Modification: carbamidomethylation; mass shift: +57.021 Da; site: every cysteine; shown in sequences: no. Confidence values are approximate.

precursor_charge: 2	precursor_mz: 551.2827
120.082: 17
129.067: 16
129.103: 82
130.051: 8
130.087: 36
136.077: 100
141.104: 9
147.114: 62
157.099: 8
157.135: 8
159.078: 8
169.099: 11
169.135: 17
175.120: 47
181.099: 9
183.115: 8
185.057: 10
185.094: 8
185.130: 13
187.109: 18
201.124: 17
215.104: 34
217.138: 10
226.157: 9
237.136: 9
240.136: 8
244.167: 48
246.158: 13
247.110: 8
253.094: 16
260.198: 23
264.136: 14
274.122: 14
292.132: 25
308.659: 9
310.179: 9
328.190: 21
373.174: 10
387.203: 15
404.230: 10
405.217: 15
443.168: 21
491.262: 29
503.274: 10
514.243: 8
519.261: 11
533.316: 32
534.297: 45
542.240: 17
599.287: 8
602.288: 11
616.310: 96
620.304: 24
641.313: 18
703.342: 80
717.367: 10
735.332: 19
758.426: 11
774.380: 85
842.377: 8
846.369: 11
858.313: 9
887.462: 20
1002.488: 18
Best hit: VDIASPSGEAR (high, 99%)
Formula: C45H76N14O18 | Calculated monoisotopic mass: 1100.5462 Da | Precursor mass error: +4.2 ppm | Explained intensity: 33% | Bond coverage: 8 of 10 | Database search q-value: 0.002 | Specificity: one end was not made by the enzyme | Order not shown by the fragments: S7-E9
What each peak is: 175.120 [y_1], 187.109 [a_2], 215.104 [b_2], 246.158 [y_2], 308.659 [y_6^2], 310.179 [b_3-H2O], 328.190 [b_3], 519.261 [y_5], 599.287 [y_6-NH3], 616.310 [y_6], 703.342 [y_7], 774.380 [y_8], 887.462 [y_9], 1002.488 [y_10]

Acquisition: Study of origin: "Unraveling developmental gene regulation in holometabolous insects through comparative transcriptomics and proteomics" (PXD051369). The origin of the sample is Bombyx mori. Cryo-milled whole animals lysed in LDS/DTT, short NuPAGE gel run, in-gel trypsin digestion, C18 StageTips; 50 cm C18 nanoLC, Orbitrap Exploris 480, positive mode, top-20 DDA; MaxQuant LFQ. Enzyme: trypsin. MS/MS on Orbitrap Exploris 480, fragmentation by HCD.